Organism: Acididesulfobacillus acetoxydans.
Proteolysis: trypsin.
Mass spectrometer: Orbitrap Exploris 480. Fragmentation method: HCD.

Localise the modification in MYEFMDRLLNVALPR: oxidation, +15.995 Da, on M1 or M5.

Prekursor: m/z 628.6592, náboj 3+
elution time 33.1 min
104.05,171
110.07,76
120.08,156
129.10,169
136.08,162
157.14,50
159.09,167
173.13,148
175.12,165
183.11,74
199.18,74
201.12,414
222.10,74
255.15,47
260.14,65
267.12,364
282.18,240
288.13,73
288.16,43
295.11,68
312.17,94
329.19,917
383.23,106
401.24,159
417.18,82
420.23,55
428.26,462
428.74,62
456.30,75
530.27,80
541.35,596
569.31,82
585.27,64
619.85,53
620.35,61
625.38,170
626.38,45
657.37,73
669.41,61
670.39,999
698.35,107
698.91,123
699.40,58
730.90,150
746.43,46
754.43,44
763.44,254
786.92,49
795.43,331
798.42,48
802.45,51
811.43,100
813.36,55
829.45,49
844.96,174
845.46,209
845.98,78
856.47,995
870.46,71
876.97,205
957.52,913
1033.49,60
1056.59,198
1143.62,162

The site turns out to be M5: MYEFM[Oxidation]DRLLNVALPR. The assignment to M5 agrees with y12²⁺ at 730.90, y13²⁺ at 795.43 and y14²⁺ at 876.97, while the assignment to M1 does not.

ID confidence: 99%
Ions assigned: 104.05 imm(M) | 120.08 imm(F) | 136.08 imm(Y) | 175.12 y1 | 255.15 y2-NH3 | 267.12 a2 | 295.11 b2 | 383.23 y7-NH3²⁺ | 456.30 y4 | 657.37 y11²⁺ | 669.41 y6 | 698.91 y12-CH4SO²⁺ | 730.90 y12²⁺ | 763.44 y13-CH4SO²⁺ | 786.92 y13-NH3²⁺ | 795.43 y13²⁺ | 876.97 y14²⁺
Probably mixed in: LSVTWELVPGR [z=2] - 201.12 b2 | 329.19 y3 | 401.24 b4 | 428.26 y4 | 541.35 y5 | 670.39 y6 | 829.45 b7 | 856.47 y7 | 957.52 y8 | 1056.59 y9 | 1143.62 y10